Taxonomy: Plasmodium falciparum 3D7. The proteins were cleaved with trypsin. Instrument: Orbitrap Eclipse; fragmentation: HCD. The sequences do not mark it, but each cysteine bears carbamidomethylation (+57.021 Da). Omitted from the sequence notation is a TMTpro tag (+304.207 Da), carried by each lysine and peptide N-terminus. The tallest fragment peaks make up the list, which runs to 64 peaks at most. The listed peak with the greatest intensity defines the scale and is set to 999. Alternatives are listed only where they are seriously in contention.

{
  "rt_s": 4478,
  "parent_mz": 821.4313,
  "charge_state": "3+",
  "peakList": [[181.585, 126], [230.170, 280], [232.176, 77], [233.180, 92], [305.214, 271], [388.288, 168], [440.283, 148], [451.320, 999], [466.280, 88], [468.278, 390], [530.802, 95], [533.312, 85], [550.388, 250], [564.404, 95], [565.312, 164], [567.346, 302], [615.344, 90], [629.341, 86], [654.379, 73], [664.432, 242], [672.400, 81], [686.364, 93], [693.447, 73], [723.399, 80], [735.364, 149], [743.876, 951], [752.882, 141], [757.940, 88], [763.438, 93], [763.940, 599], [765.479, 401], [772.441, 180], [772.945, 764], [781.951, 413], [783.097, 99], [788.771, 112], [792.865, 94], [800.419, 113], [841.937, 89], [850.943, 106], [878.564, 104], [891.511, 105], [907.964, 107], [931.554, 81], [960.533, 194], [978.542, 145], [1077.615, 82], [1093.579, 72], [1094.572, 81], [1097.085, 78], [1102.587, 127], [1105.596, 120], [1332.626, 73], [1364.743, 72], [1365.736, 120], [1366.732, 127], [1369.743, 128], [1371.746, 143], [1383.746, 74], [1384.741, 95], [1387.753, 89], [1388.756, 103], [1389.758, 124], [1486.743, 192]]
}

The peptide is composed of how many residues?
15 amino acid residues.

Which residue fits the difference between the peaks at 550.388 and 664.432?
Difference 114.044, in line with asparagine (N) (residue mass 114.043).

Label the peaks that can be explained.
451.320 y(1) +K
550.388 y(2) +V
664.432 y(3) +N
765.479 y(4) +T
878.564 y(5) +I
931.554 b(5)
466.280 b(5)(2+)
530.802 b(6)(2+) +E
792.865 b(10)(2+)
672.400 b(3)-NH3
565.312 b(7)-H3PO4(2+)
629.341 b(8)-H3PO4(2+)
686.364 b(9)-H3PO4(2+)
1486.743 b(10)-H3PO4
743.876 b(10)-H3PO4(2+)
800.419 b(11)-H3PO4(2+)
850.943 b(12)-H3PO4(2+)
907.964 b(13)-H3PO4(2+)
788.771 p-H3PO4(3+)
305.214 intact tag

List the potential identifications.
VREIEES(ph)QNDITNVK (very strong, 99%)